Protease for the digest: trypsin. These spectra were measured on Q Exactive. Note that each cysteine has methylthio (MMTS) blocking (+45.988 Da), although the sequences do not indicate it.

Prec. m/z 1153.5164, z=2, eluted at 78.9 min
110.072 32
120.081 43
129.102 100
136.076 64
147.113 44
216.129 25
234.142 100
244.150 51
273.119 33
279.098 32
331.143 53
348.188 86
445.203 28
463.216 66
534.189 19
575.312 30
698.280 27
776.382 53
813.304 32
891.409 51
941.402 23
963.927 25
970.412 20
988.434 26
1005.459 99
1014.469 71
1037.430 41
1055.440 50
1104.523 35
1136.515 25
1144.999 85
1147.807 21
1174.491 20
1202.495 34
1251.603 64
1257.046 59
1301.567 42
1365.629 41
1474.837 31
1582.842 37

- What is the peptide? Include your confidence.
  #1 YDTGNFDKNFVDNSNLNNSK 98%

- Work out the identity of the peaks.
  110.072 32 none
120.081 43 imm(F)
129.102 100 y1-H2O
136.076 64 imm(Y)
147.113 44 y1
216.129 25 none
234.142 100 y2
244.150 51 none
273.119 33 internal TGN
279.098 32 b2
331.143 53 none
348.188 86 y3
445.203 28 y4-NH3
463.216 66 none
534.189 19 b5-NH3
575.312 30 y5
698.280 27 b6
776.382 53 y7
813.304 32 b7
891.409 51 none
941.402 23 b8
963.927 25 none
970.412 20 none
988.434 26 y9-NH3
1005.459 99 y9
1014.469 71 y18^2
1037.430 41 b9-H2O
1055.440 50 b9
1104.523 35 y10
1136.515 25 none
1144.999 85 p-NH3^2
1147.807 21 none
1174.491 20 none
1202.495 34 b10
1251.603 64 y11
1257.046 59 none
1301.567 42 b11
1365.629 41 y12
1474.837 31 none
1582.842 37 none

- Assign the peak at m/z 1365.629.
  For m/z 1365.629, the assignment is y12: the last 12 residues (NFVDNSNLNNSK), charge 1+.

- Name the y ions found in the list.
  y1, y2, y3, y5, y7, y9, y10, y11, y12 and y18.